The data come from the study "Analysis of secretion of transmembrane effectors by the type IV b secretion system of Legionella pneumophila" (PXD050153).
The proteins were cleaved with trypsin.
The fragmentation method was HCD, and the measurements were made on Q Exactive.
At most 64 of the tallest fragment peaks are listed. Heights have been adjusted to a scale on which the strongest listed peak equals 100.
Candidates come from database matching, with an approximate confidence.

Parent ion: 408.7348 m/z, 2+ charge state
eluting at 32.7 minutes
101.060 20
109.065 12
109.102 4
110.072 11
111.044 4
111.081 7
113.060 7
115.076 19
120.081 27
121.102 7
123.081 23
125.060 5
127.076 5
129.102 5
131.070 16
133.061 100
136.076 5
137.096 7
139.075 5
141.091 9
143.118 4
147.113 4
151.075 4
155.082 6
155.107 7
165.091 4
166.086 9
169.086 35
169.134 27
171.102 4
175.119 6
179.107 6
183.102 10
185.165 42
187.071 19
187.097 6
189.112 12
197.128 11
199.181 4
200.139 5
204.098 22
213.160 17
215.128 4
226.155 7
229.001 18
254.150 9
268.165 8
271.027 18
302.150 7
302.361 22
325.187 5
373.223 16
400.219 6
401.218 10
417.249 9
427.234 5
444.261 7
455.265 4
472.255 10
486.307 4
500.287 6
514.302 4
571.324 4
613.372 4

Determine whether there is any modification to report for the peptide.
No, none.

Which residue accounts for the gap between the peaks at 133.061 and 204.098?
The spacing comes out at 71.037. That corresponds to alanine (A), residue mass 71.037.

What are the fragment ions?
133.061 (y1+), 204.098 (y2+), 400.219 (y4+), 213.160 (b2+), 417.249 (b4+), 514.302 (b5+), 613.372 (b6+), 187.071 (y2-NH3+), 185.165 (a2+), 486.307 (a5+), 254.150 (int GPV), 268.165 (int PVA), 302.150 (int FGP), 325.187 (int GPVA), 401.218 (int FGPV), 120.081 (Imm-F)

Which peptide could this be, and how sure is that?
VIFGPVAN (prob. 0.95)

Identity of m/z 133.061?
The peak at m/z 133.061 is y1+: the last residue (N), charge 1+.

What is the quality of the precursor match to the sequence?
Theoretical m/z 408.7343; mass error +1.1 ppm.

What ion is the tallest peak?
What appears at m/z 133.061 is y1+, namely the last residue (N), charge 1+.

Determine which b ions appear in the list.
b2, b4, b5 and b6.